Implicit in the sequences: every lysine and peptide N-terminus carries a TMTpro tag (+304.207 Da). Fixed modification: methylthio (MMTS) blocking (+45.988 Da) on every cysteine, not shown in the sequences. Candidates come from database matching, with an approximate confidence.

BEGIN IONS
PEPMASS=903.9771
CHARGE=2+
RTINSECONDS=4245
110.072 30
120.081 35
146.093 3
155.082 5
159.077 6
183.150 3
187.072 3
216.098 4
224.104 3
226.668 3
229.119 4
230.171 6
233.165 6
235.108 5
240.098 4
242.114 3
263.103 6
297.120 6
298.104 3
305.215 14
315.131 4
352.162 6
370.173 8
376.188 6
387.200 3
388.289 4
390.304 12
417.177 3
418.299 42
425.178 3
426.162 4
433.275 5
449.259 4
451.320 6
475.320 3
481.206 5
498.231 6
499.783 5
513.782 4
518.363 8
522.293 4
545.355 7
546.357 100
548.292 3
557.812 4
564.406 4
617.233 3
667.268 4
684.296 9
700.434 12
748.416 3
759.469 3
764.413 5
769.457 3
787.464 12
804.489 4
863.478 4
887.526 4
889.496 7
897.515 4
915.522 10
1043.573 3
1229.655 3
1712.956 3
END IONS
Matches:
1. IQPGSQQADFLDAL - 0.99
PTMs: only the fixed ones
Chemical formula: C74[13C]7H128N18[15N]2O26
Bonds covered: 7 of 13
Source protein: X-ray repair cross-complementing protein 5 (XRCC5, P13010)
Location: 98-111
Taxon: Homo sapiens
Cleavage: one end was not made by the enzyme
Annotation:
b1 +I: 418.299
b2 +Q: 546.357
b4 +PG: 700.434
b5 +S: 787.464
b6 +Q: 915.522
b7 +Q: 1043.573
b9 +AD: 1229.655
b5-H2O: 769.457
b6-H2O: 897.515
a1: 390.304
a2: 518.363
a5: 759.469
a6: 887.526
PG internal: 155.082
AD-CO internal: 159.077
AD internal: 187.072
SQ internal: 216.098
PGS-H2O internal: 224.104
LD internal: 229.119
DF-CO internal: 235.108
PGS internal: 242.114
DF internal: 263.103
QAD internal: 315.131
QPGS internal: 370.173
DFL internal: 376.188
PGSQQ internal: 498.231
F immonium: 120.081
cleaved tag: 305.215

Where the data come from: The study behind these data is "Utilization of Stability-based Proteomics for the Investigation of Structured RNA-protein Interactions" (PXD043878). The origin of the sample is Homo sapiens. Conditions of this sample: strain: LNCaP; material: nuclear lysate. The protease used was trypsin. Instrument: Orbitrap Exploris 480, HCD.